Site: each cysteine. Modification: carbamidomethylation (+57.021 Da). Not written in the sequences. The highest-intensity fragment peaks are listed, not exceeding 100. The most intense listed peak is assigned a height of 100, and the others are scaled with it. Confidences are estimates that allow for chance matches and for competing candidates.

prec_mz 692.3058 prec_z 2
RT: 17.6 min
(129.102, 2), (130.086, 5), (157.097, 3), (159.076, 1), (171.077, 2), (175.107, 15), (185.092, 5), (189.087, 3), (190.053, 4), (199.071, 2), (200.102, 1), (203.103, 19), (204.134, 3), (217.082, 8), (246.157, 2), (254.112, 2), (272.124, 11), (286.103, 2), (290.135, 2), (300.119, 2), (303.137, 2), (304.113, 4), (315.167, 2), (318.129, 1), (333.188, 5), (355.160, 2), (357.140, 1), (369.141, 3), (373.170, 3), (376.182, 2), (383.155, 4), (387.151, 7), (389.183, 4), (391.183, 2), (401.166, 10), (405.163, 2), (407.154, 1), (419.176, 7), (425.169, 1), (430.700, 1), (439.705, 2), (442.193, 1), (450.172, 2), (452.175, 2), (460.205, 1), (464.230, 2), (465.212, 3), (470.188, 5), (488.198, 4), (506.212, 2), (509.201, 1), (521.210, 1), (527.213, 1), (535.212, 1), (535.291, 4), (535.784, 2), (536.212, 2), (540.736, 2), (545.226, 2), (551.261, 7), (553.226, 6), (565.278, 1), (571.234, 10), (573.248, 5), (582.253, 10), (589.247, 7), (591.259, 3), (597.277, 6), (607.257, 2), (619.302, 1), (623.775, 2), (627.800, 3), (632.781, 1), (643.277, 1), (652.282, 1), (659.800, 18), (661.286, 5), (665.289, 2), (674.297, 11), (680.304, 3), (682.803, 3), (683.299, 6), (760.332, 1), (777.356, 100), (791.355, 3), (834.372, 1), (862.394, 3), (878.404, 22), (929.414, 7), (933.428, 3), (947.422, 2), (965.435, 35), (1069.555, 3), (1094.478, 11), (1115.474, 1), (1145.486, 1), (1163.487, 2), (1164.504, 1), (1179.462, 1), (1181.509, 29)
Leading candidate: TTSESTPESMSAR
Certainty: 99%
Modified residues: none | Formula: C53H90N16O25S | Matched intensity: 66% | Cleavages seen: 10 of 12 | Order not shown by the fragments: A12-R13
Peak identities: SA internal (159.076); TS-H2O internal (171.077); a2 (175.107); b2-H2O (185.092); TS internal (189.087); SE-H2O internal (199.071); b2 (203.103); SE internal (217.082); y2 (246.157); b3-H2O (272.124); SES-H2O internal (286.103); b3 (290.135); TSE-H2O internal (300.119); SES internal (304.113); TSE internal (318.129); y3 (333.188); y7++ (389.183); a4 (391.183); b4-H2O (401.166); TSES internal (405.163); b4 (419.176); y8-H2O++ (430.700); y8++ (439.705); y4 (464.230); b5-H2O (488.198); b5 (506.212); y5 (551.261); y11-H2O++ (582.253); b6-H2O (589.247); y11++ (591.259); b6 (607.257); y12-H2O++ (632.781); y6 (680.304); precursor-H2O++ (683.299); y7-NH3 (760.332); y7 (777.356); y8 (878.404); y9-H2O (947.422); y9 (965.435); y10 (1094.478); y11 (1181.509)

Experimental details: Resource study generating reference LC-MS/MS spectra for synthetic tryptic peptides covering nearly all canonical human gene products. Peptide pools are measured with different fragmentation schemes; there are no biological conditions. The sample: run type: standard. Ion dissociation was performed by HCD. Origin: chemical peptide synthesis.